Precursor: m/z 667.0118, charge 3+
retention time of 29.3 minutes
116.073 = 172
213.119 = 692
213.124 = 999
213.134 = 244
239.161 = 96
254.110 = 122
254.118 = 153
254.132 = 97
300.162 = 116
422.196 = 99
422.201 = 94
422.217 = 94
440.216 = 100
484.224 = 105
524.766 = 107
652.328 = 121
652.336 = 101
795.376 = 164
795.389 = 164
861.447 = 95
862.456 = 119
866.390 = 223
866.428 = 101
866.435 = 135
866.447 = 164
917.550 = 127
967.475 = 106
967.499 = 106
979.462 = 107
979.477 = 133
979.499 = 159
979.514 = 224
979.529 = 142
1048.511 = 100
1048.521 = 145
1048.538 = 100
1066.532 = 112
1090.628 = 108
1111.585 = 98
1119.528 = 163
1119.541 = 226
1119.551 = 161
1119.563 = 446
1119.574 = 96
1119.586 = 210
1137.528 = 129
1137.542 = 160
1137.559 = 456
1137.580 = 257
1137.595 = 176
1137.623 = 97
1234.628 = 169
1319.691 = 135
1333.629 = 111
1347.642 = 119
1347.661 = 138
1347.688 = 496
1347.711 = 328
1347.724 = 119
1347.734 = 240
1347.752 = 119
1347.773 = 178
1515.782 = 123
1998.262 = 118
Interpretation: NPLFDHAALSAPLPAPSSPP, high, 90%
Modified residues: none | Mass error: -3.8 ppm | Bond coverage: 9 of 19 | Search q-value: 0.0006 | From protein: Neural proliferation differentiation and control protein 1 (NPDC1, Q9NQX5) | Residues: 303-322 | Protein's organism: Homo sapiens | Residues whose order the peaks leave open: N1-A7, P14-A15, P16-S18
Ions assigned: {"213.12": "y2", "440.22": "internal PAPSS", "524.77": "b10-H2O 2+", "652.33": "y7", "795.38": "b7", "862.46": "y9", "866.43": "b8", "979.50": "b9", "1048.52": "b10-H2O", "1066.53": "b10", "1119.56": "b11-H2O", "1137.56": "b11", "1234.63": "b12", "1347.71": "b13", "1515.78": "b15"}

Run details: The sample was prepared from Homo sapiens. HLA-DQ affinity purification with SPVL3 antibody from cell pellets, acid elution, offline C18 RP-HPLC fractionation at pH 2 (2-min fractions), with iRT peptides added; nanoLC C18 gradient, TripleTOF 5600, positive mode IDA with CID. Recorded for this sample: run type: fraction series; strain: IHW09090; material: HLA-homozygous B lymphoblastoid cells; medium: RPMI with 15% fetal bovine serum and sodium pyruvate; extract: HLA-DQ-bound peptides (SPVL3 antibody affinity eluate); fraction: RP-HPLC fraction 23. Protease digestion: not performed. The mass spectrometer used for acquisition was TripleTOF 5600.